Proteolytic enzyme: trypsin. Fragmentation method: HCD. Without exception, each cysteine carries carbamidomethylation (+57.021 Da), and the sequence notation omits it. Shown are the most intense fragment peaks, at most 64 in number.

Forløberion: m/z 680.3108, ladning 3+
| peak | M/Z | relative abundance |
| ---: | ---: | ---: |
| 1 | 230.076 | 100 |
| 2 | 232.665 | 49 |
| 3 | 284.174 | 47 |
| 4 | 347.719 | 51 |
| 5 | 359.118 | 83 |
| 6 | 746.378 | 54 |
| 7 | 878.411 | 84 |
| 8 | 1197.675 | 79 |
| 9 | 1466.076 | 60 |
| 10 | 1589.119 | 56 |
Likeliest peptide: NDELNKNTTMDQNDMKK
ID confidence: 0.60
Lower-ranked matches: none close
Ion assignments: 230.076 [b2], 359.118 [b3], 878.411 [y7]